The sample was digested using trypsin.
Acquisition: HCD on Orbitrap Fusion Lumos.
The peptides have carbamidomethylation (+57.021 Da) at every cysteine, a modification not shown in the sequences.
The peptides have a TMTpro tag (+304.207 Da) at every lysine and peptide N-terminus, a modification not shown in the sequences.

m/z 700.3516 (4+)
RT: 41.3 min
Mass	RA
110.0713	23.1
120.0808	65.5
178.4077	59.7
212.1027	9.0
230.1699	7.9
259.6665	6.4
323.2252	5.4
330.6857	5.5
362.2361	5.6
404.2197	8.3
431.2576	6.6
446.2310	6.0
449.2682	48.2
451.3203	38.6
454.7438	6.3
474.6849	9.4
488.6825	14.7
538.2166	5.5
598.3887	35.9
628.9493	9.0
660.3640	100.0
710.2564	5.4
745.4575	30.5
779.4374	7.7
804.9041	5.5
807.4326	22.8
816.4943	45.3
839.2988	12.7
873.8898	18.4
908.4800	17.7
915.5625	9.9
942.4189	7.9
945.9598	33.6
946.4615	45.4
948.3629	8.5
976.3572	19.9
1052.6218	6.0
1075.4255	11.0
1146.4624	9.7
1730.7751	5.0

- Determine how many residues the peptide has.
  It has 19 residues.

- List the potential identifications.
  GSPNFTPGEHCEEHVAFFK, probability 99%

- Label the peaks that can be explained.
  b4 = 660.3640 | Imm-F = 120.0808 | b2 = 449.2682 | y13^2 13C = 946.4615 | y4 = 816.4943 | y1 = 451.3203 | y2 = 598.3887 | y13^2 = 945.9598 | y3 = 745.4575 | Imm-H = 110.0713 | b5 = 807.4326 | b13^2 = 873.8898 | b6 = 908.4800 | y5 = 915.5625 | internal-PN = 212.1027 | b14^2 = 942.4189 | a5 = 779.4374 | b2-H2O = 431.2576 | y6 = 1052.6218 | b1 = 362.2361 | internal-PGEHCE = 710.2564

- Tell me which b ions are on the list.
  b1, b2, b4, b5, b6, b13 and b14.

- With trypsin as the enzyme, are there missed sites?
  No missed cleavages.